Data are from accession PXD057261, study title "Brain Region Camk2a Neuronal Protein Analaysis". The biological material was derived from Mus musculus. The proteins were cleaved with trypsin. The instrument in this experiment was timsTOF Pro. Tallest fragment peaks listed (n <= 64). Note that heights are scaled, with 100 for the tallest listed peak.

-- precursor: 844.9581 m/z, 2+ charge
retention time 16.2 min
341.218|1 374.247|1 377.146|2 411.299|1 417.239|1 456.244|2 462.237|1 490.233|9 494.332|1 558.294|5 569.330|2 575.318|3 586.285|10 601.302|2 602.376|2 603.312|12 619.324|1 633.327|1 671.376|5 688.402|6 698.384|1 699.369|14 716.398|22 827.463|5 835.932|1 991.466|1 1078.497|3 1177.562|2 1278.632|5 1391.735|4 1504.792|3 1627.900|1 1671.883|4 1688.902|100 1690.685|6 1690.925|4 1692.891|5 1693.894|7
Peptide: IALITVSDKDTDVNGK - 0.90
PTMs: none
Precursor error: +1.4 ppm
Intensity explained: 46%
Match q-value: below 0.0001
Order not shown by the fragments: I1-A2, D8-D10, T11-D12, V13-K16
Peak assignments: precursor (1688.90), y12 (1278.63), y14 (1504.79), y10 (1078.50), y11 (1177.56), y6 (633.33), y4 (417.24), b4 (411.30), y9 (991.47), b5-H2O (494.33)